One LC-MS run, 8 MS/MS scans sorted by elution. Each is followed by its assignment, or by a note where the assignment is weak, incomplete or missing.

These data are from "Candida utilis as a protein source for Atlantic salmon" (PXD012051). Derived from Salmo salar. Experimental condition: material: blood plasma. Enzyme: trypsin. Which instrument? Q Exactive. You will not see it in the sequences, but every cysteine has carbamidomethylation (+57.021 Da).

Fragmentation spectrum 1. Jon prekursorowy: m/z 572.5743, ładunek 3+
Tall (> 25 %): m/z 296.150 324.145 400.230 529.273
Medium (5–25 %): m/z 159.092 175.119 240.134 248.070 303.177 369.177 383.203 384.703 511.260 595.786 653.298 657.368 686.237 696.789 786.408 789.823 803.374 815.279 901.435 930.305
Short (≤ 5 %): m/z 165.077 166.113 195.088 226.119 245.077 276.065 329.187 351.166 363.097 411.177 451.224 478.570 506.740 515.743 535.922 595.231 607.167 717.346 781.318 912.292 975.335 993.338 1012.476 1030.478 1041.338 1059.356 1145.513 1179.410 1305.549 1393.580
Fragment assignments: 159.092 is immonium W, 175.119 is y1, 226.119 is int(PGA), 245.077 is int(DE), 248.070 is int(SC), 276.065 is int(CD), 296.150 is a2, 303.177 is y3, 324.145 is b2, 329.187 is y6++, 363.097 is int(SCD), 383.203 is y4-NH3, 384.703 is y7-H2O++, 400.230 is y4, 411.177 is b3, 451.224 is y8++, 506.740 is y9-H2O++, 511.260 is y5-H2O, 515.743 is y9++, 529.273 is y5, 657.368 is y6, 686.237 is b5, 696.789 is y12++, 781.318 is y13-NH3++, 786.408 is y7, 789.823 is y13++, 815.279 is b6, 901.435 is y8, 912.292 is b7-H2O, 930.305 is b7, 1012.476 is y9-H2O, 1030.478 is y9, 1041.338 is b8-H2O, 1059.356 is b8, 1145.513 is y10
Best match: HWSCDEN[+0.9840]EKEPGAR, 99%

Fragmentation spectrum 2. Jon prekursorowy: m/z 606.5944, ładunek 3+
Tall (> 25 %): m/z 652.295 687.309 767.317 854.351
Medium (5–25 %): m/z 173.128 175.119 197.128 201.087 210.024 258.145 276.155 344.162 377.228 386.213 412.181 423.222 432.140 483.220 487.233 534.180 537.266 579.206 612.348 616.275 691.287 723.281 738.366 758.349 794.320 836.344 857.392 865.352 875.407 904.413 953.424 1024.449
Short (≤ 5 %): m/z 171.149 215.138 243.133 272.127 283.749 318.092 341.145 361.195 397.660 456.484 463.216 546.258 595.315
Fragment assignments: 201.087 is int(AE), 258.145 is y2-H2O, 276.155 is y2, 318.092 is int(SDD), 397.660 is b7++, 423.222 is y3, 537.266 is y4, 652.295 is y5, 723.281 is b6, 767.317 is y6, 794.320 is b7, 836.344 is b15++, 854.351 is y7, 865.352 is b8, 953.424 is y8, 1024.449 is y9
Best match: KM[+31.9898]CAAEAAVSDDNFEK, 80%

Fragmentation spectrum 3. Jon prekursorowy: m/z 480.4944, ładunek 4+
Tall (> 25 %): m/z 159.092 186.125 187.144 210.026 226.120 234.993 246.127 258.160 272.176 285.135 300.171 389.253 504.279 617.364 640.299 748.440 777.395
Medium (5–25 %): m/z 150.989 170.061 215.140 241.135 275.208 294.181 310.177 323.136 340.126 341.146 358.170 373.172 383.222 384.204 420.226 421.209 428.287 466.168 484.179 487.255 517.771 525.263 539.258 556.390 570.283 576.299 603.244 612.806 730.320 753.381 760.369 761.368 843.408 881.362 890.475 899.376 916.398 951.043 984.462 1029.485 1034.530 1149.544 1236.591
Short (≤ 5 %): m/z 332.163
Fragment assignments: 159.092 is immonium W, 272.176 is a2, 275.208 is y2, 300.171 is b2, 340.126 is int(HSN[+0.9840]), 358.170 is int(DNK), 373.172 is int(N[+0.9840]SGL), 384.204 is int(VFH), 389.253 is y3, 487.255 is y4-NH3, 504.279 is y4, 517.771 is y9++, 570.283 is int(WVFH), 617.364 is y5, 760.369 is y6-NH3, 777.395 is y6, 890.475 is y7, 1029.485 is b9, 1034.530 is y9, 1236.591 is y11
Best match: IWVFHSN[+0.9840]SGLCLDNKK, 85% or IWVFHSNSGLCLDNKK isolated at M+1, 10%
Deamidation and a 13C precursor both add about 1 Da.

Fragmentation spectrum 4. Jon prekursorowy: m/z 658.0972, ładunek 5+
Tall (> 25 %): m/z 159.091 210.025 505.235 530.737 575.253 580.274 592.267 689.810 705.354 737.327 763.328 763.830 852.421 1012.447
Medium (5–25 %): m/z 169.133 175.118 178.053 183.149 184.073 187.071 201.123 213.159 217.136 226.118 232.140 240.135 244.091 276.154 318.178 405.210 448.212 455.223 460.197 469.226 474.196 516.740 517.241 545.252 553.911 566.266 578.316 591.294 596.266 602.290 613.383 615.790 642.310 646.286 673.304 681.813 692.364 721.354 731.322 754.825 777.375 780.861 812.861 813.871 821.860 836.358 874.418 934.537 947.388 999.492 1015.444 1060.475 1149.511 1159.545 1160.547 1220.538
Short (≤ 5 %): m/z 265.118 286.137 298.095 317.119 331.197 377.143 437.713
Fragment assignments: 159.091 is immonium W, 175.118 is y1, 187.071 is int(AD), 201.123 is int(LS), 213.159 is int(LV), 232.140 is y2, 244.091 is int(DQ), 286.137 is int(VAD), 298.095 is int(HC), 318.178 is int(GFL), 405.210 is int(FLSG), 448.212 is y4, 474.196 is b8++, 505.235 is y5, 530.737 is b9++, 553.911 is b14+++, 575.253 is y10++, 580.274 is b10++, 592.267 is y6, 615.790 is b11++, 646.286 is y12++, 673.304 is b12++, 689.810 is y13++, 705.354 is y7, 737.327 is b13++, 754.825 is y14-NH3++, 763.328 is y14++, 763.830 is y14++ 13C, 780.861 is y15-CH4SO++, 812.861 is y15++, 821.860 is b14-NH3++, 852.421 is y8, 947.388 is b8, 1012.447 is y9, 1060.475 is b9, 1149.511 is y10, 1159.545 is b10, 1160.547 is b10 13C, 1220.538 is y11
Best match: MKHECGGFLVADQWVM[+15.9949]SAAHCFLSGSEGR isolated at M+3, 98%

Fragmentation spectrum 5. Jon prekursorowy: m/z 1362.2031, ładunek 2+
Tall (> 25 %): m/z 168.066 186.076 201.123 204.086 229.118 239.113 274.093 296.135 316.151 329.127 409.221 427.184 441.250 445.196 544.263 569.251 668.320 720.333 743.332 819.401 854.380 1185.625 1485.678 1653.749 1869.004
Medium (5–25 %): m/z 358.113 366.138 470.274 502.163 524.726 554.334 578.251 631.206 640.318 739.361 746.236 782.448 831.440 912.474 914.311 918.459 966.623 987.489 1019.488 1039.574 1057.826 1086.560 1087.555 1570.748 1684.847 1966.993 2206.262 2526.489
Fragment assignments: 239.113 is b2, 296.135 is b3, 409.221 is b4, 569.251 is b5, 668.320 is b6, 739.361 is b7, 782.448 is y6, 854.380 is b8, 1039.574 is y8, 1570.748 is b14, 1869.004 is y15, 1966.993 is y16-NH3
Best match: THGICVADPFEMIVLKEFFIDLK isolated at M+1, 90%

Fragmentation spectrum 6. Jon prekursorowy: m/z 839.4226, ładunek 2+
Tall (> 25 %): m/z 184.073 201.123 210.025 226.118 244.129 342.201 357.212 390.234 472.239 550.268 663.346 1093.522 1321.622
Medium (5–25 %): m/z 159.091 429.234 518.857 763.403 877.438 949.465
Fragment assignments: 201.123 is int(IS), 226.118 is b2-H2O, 244.129 is b2, 342.201 is int(LID), 357.212 is b3, 390.234 is y4, 429.234 is int(IDIS), 472.239 is b4, 550.268 is y5, 663.346 is y6, 877.438 is y8, 1093.522 is y10, 1321.622 is y12
Best match: [+43.0058]-SLIDISEDVLCSGVK, 90%

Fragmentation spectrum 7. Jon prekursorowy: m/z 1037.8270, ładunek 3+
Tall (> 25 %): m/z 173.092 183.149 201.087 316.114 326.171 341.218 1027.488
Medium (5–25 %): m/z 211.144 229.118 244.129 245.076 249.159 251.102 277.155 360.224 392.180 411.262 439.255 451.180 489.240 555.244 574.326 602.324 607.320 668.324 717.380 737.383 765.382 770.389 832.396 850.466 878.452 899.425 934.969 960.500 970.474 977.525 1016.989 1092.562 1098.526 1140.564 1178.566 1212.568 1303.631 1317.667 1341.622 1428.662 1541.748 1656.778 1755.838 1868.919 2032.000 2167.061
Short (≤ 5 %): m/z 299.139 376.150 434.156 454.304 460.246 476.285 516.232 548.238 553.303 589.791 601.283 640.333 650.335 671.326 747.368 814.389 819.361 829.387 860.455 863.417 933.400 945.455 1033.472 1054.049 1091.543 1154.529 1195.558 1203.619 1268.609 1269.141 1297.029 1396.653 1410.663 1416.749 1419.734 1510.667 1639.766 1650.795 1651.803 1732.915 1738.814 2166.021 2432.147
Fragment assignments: 173.092 is a2, 201.087 is b2, 316.114 is b3, 326.171 is int(PID), 360.224 is y3, 376.150 is int(DYP), 392.180 is int(DLY), 439.255 is int(PIDL), 553.303 is int(LYYL), 555.244 is int(DLYY), 589.791 is y10++, 671.326 is y11++, 717.380 is y6, 765.382 is int(PIDLYY), 814.389 is y7-H2O, 832.396 is y7, 899.425 is b8-H2O, 934.969 is y16++, 960.500 is y8, 1091.543 is y9, 1140.564 is b19++, 1178.566 is y10, 1268.609 is y21++, 1341.622 is y11, 1410.663 is y12-H2O, 1428.662 is y12, 1541.748 is y13, 1639.766 is y14-NH3, 1656.778 is y14, 1738.814 is y15-NH3, 1755.838 is y15, 1868.919 is y16, 2032.000 is y17
Best match: AEDYPIDLYYLVDLSYSMKDDLENVK, 99%

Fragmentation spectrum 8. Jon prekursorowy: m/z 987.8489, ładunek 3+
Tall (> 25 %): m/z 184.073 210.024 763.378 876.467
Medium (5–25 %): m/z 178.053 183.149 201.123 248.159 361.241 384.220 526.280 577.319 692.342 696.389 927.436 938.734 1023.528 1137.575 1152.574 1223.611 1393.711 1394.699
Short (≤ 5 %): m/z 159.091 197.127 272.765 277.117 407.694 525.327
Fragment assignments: 201.123 is int(LS), 248.159 is y2, 277.117 is int(EF), 361.241 is y3, 526.280 is int(PLLSD), 577.319 is y5, 692.342 is y6, 763.378 is y7, 876.467 is y8, 927.436 is b8, 1023.528 is y9, 1137.575 is b10, 1152.574 is y10, 1223.611 is y11, 1393.711 is y13
Best match: FSYSTDLLPLLSDLGLAEFLADTDLTK isolated at M+3, 90%